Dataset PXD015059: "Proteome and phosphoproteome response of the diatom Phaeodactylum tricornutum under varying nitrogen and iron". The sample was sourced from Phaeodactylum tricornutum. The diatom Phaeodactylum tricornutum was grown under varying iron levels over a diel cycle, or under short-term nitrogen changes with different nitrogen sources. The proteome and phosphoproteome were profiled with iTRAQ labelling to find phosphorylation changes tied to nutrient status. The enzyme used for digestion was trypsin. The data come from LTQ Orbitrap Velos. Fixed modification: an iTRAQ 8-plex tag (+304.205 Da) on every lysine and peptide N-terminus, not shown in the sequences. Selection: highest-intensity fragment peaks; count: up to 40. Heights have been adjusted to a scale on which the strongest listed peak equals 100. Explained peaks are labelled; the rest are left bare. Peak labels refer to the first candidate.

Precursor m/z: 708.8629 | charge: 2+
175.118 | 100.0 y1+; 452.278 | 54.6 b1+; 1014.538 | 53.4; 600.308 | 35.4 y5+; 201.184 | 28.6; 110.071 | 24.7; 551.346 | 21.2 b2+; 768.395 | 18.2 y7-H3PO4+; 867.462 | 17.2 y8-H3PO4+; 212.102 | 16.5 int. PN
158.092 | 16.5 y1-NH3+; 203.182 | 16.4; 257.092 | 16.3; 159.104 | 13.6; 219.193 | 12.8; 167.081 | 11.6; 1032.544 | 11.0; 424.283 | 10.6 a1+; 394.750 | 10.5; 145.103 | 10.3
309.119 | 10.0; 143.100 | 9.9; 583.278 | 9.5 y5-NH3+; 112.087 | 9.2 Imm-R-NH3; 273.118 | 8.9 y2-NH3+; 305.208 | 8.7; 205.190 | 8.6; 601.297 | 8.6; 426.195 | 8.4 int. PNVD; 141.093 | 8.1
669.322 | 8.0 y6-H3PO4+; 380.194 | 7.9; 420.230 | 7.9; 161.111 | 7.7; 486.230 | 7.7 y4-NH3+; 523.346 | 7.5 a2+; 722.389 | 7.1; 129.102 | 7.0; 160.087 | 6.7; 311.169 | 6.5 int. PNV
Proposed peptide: FVVS[Phospho]PNVDR 99%
Chemical formula: C53[13C]7H98N16[15N]O20P | Matched intensity: 54% | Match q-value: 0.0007 | Protein: Uncharacterized protein (PTTT1_LOCUS11154, A0A8J9SYL6) | Precursor neutral mass: 1415.711 Da